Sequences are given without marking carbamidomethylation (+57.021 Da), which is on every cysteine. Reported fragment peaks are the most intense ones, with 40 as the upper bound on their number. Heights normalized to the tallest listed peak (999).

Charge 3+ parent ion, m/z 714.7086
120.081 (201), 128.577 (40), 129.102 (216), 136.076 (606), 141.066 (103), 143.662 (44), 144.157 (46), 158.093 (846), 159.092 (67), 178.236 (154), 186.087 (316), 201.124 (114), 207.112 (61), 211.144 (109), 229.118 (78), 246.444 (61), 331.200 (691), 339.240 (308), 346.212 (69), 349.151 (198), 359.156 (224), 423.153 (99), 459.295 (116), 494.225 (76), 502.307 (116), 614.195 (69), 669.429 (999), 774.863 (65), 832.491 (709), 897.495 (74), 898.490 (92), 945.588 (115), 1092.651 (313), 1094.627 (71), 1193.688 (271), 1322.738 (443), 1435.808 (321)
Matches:
1) NAYGSDVIETFIYPLKPSK 99%
Elemental formula: C100H152N22O30
Precursor error: -0.2 ppm
Intensity explained: 84%
Bonds covered: 11 of 18
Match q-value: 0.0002
Organism: Trichoplusia ni
Residues the ladder does not order: N1-A2, G4-V7, P14-L15, P17-K19
Identified fragments:
120.081: Imm-F
129.102: y1-H2O
136.076: Imm-Y
158.093: a2
186.087: b2
211.144: internal PL
331.200: y3
339.240: internal PLK
349.151: b3
359.156: internal GSDV
423.153: internal YGSD
459.295: y4
669.429: y6
832.491: y7
897.495: y16 2+
945.588: y8
1092.651: y9
1193.688: y10
1322.738: y11
1435.808: y12

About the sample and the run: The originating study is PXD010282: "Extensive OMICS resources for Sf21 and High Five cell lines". Organisms in this study: Spodoptera frugiperda and Trichoplusia ni. The sample: strain: High Five; material: cells; extract: tryptic peptides, high pH reversed-phase prefractionated; method: MaxQuant Andromeda peak list, HCD FTMS. Cleavage enzyme: trypsin. Multiply charged fragments may be listed at their singly charged m/z, since the data were charge-deconvoluted.